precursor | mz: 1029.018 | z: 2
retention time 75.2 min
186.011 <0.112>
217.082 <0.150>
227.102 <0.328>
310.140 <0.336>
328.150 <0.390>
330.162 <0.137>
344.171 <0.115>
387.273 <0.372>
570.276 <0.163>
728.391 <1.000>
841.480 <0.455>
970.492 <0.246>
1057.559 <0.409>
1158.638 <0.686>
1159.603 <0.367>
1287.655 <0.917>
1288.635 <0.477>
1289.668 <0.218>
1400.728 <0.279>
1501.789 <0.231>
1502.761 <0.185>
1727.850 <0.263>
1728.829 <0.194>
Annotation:
387.27,y3 +VIR
728.39,y6 +PED
841.48,y7 +L
1057.56,y9 +SE
1287.66,y11 +ET
1400.73,y12 +I
1501.79,y13 +T
1727.85,y15 +PE
217.08,b2 +TD
330.16,b3 +L
227.10,internal PE
310.14,internal PET-H2O
328.15,internal PET
570.28,internal PETIE
Possible sequences:
1. TDLPETIETSELPEDVIR, probability 99%
PTMs: none; Elemental formula: C88H145N21O35; Bonds covered: 9 of 17; From protein: tRNA modification GTPase MnmE (mnmE, Q97R24); Protein positions: 339-356; Residues whose order the peaks leave open: T1-D2, P4-E5, E8-T9, S10-E11, P13-D15, V16-R18

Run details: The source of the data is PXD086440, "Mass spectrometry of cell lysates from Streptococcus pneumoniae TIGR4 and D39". The study's record names Streptococcus pneumoniae TIGR4 and Streptococcus pneumoniae D39. Protein digestion was performed with trypsin. Analysis was carried out on Q Exactive HF.